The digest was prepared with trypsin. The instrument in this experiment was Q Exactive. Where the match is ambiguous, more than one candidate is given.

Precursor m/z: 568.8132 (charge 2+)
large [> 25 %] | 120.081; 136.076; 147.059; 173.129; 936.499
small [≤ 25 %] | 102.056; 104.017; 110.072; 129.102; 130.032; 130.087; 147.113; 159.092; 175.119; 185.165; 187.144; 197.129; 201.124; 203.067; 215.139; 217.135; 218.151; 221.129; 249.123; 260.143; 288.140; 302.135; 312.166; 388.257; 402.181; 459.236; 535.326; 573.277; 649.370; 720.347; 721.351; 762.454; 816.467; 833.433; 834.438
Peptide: SIC[+71.0371]LNFGIAK, probability 99%
Modified residues: propionamide on C3 | Formula: C51H85N13O14S | Monoisotopic mass: 1135.6060 Da | Cleavages seen: 7 of 9
Fragment ions: 120.08 immonium F | 129.10 y1-H2O | 130.09 y1-NH3 | 147.11 y1 | 173.13 a2 | 201.12 b2 | 218.15 y2 | 260.14 internal IC[+71.0371]-CO | 288.14 internal IC[+71.0371] | 388.26 y4 | 402.18 internal C[+71.0371]LN | 535.33 y5 | 649.37 y6 | 762.45 y7 | 936.50 y8